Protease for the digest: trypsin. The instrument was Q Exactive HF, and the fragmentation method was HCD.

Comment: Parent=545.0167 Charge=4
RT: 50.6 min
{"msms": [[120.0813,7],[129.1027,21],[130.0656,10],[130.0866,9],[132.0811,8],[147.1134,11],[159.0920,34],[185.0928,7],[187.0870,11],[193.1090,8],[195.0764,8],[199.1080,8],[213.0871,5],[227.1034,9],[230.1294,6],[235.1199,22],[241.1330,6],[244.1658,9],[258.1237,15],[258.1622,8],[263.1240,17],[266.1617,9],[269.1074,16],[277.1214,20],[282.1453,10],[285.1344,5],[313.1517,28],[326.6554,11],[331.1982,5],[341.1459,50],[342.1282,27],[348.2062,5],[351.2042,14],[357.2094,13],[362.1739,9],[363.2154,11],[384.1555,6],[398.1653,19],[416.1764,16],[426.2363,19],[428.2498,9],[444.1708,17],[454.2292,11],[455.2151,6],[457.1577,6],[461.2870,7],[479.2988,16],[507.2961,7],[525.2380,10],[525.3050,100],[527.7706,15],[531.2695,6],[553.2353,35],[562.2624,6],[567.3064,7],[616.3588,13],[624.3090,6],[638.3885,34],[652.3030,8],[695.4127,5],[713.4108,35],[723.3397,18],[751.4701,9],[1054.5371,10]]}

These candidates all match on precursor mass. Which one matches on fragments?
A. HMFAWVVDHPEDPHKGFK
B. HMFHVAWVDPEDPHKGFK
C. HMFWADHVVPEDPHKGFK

B; HMFHVAWVDPEDPHKGFK. Per candidate, the matched b and y ions number 11 for A, 18 for B and 11 for C.

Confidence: firm
Ion assignments: {"120.0813": "Imm-F", "129.1027": "y(1)-H2O", "130.0866": "y(1)-NH3", "147.1134": "y(1)", "159.0920": "Imm-W", "269.1074": "b(2)", "277.1214": "b(4)++", "326.6554": "b(5)++", "342.1282": "int DPE", "351.2042": "y(3)", "357.2094": "y(6)++", "362.1739": "b(6)++", "363.2154": "int PHK", "398.1653": "b(3)-H2O", "416.1764": "b(3)", "455.2151": "b(7)++", "457.1577": "int DPED", "461.2870": "y(4)-H2O", "479.2988": "y(4)", "525.2380": "a(4)", "527.7706": "y(9)++", "553.2353": "b(4)", "562.2624": "b(9)++", "567.3064": "int PHKGF", "616.3588": "y(5)", "624.3090": "a(5)", "652.3030": "b(5)", "713.4108": "y(6)", "723.3397": "b(6)", "1054.5371": "y(9)"}